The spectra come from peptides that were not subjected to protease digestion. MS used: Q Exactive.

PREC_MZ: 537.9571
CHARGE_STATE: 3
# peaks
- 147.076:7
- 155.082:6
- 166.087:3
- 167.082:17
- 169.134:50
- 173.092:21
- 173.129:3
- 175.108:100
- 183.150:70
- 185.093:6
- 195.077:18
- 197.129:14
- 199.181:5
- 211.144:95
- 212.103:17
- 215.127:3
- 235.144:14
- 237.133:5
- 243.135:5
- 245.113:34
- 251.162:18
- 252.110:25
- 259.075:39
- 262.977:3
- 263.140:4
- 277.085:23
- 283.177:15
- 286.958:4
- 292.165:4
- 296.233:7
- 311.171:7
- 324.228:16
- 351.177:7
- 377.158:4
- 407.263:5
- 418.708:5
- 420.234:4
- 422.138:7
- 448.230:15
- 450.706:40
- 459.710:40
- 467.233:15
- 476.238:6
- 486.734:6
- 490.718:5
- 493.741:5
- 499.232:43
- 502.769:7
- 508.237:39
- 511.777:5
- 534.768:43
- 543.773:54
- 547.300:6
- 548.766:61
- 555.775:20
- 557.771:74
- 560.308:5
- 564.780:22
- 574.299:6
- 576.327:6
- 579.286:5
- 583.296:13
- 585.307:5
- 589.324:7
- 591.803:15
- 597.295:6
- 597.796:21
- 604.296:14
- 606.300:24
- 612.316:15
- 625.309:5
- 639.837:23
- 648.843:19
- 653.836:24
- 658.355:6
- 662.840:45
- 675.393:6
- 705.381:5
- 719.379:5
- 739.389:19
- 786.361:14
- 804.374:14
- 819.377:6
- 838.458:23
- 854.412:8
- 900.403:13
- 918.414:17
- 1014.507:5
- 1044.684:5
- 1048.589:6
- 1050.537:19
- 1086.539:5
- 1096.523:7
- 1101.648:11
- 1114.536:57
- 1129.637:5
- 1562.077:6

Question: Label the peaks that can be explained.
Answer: 175.108 -> y2, 277.085 -> b2, 804.374 -> b6, 918.414 -> b7, 459.710 -> b7++, 508.237 -> b8++, 1114.536 -> b9, 557.771 -> b9++, 606.300 -> b10++, 662.840 -> b11++, 719.379 -> b12++, 259.075 -> b2-H2O, 422.138 -> b3-H2O, 786.361 -> b6-H2O, 854.412 -> b7-CH4SO, 900.403 -> b7-H2O, 450.706 -> b7-H2O++, 499.232 -> b8-H2O++, 1050.537 -> b9-CH4SO, 1096.523 -> b9-H2O, 548.766 -> b9-H2O++, 597.295 -> b10-H2O++, 653.836 -> b11-H2O++, 1086.539 -> a9, 169.134 -> internal-PV-CO, 183.150 -> internal-PL-CO, 197.129 -> internal-PV, 211.144 -> internal-PL, 212.103 -> internal-NP, 237.133 -> internal-VH, 252.110 -> internal-HN, 292.165 -> internal-YK, 311.171 -> internal-NPV, 324.228 -> internal-PLI, 351.177 -> internal-VHN, 407.263 -> internal-PVPL, 448.230 -> internal-VHNP

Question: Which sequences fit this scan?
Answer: EM[Oxidation]YKVHNPVPLIVG
Estimated probability: 0.99
Alternative assignments: none in contention

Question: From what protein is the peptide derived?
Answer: Integrin alpha-X (Itgax, Q9QXH4, Mus musculus), residues 1107 to 1120.

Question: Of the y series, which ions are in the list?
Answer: y2.

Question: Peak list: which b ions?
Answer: b2, b6, b7, b8, b9, b10, b11 and b12.

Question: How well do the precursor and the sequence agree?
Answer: By calculation the m/z is 537.9570, which means an error of +0.3 ppm.